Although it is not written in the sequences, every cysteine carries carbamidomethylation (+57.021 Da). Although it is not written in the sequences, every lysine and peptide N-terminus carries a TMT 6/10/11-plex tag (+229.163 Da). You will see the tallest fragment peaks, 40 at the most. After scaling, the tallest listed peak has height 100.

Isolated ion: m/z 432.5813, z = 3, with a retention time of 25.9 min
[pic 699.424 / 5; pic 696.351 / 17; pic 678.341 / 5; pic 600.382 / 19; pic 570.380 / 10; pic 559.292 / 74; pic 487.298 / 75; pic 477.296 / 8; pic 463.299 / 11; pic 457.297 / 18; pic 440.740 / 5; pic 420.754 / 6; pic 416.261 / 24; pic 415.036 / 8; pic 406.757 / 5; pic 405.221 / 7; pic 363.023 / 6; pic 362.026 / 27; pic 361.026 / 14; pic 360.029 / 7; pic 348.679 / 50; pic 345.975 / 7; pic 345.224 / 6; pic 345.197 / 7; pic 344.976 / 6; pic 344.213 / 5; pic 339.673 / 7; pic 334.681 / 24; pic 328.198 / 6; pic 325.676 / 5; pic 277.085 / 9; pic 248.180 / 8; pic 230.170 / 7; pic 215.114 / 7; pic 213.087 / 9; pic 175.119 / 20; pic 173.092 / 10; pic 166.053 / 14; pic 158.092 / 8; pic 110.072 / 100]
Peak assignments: immonium H 110.072, y5+ 487.298, b3+ 559.292, b4++ 348.679, y4+ 416.261, y1+ 175.119, y6+ 600.382, b4+ 696.351, y1-NH3+ 158.092, b5++ 405.221, b1+ 345.197, whole tag 230.170, y2-NH3+ 215.114, b4-H2O++ 339.673, y3+ 345.224, y3-NH3+ 328.198, b4-H2O+ 678.341, b6++ 440.740
Ranking:
#1 DVDHLAALGR	99%
Monoisotopic mass: 1294.7196 Da
Backbone bonds with an ion: 7 of 9
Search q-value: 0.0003
Observed mass: 1294.722 Da
Residues whose order the peaks leave open: V2-D3, L8-G9

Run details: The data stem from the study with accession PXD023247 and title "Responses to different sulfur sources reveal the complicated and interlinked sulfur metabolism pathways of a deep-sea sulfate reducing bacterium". The sample was sourced from Oceanidesulfovibrio marinus. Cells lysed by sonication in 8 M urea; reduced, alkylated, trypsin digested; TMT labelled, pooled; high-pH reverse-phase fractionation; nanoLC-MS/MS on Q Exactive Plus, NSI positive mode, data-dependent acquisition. The sample: run type: fraction series; strain: CS1; material: cells. Protein cleavage by trypsin. The spectra come from Q Exactive Plus, and fragmentation was by HCD.